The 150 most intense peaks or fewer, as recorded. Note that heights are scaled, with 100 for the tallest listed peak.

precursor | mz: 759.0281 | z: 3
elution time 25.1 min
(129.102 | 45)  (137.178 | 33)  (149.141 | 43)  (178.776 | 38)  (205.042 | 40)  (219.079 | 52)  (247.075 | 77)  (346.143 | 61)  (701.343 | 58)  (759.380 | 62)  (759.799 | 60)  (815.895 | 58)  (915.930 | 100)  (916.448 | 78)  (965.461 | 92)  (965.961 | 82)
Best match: DMVVAEETHGEDGLGGVKFER
Match confidence: tentative
Precursor neutral mass: 2274.062 Da
Fragment annotation: a2 at 219.079; b2 at 247.075; b3 at 346.143; y15^2 at 815.895; y17^2 at 915.930; y18^2 at 965.461; y18^2 M+1 at 965.961

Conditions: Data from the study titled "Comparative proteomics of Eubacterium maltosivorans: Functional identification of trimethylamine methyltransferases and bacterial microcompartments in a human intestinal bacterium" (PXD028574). The material is from Eubacterium maltosivorans. Conditions of this sample: material: cells; medium: basal medium with 2.5 g/L peptone and 2.5 g/L yeast extract; treatment: betaine; dose: 20 mM; time: late exponential phase. Proteins were subjected to digestion with trypsin. MS2 spectra: HCD, acquired on Orbitrap Exploris 480.